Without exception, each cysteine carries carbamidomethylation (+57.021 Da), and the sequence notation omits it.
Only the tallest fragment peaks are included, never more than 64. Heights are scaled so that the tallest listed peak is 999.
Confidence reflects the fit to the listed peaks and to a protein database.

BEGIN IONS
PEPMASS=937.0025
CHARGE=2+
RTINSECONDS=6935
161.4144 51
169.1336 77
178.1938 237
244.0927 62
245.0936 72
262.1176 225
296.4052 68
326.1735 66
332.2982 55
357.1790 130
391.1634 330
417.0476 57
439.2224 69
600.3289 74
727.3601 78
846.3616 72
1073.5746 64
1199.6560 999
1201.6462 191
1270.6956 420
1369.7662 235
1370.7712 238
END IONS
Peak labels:
int. NE: 244.09
b2-NH3: 245.09
b2: 262.12
int. NEI: 357.18
b3: 391.16
y11 2+: 600.33
y11: 1199.66
y12: 1270.70
y13: 1369.77
y13 isotope: 1370.77
Plausible peptides:
1) FNEIVAPGSVQCLAVLR (prob. 90%)
Modified residues: only the fixed ones; Mass error: -1.2 ppm; Intensity explained: 72%; Cleavages seen: 5 of 16; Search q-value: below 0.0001; From protein: Serine/threonine-protein kinase MRCK beta (CDC42BPB, Q9Y5S2); Position in protein: 1367-1383; Protein's organism: Homo sapiens; Measured neutral mass: 1871.990 Da

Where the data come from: The sample comes from Homo sapiens. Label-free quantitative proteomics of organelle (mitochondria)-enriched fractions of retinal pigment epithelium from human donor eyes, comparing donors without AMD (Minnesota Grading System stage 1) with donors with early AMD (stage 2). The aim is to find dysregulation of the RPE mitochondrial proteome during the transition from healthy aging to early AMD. The sample: material: retinal pigment epithelium, organelle-enriched fraction; clinical group: no AMD (Minnesota Grading System stage 1). The digesting enzyme was trypsin. Acquisition instrument: Orbitrap Fusion Lumos.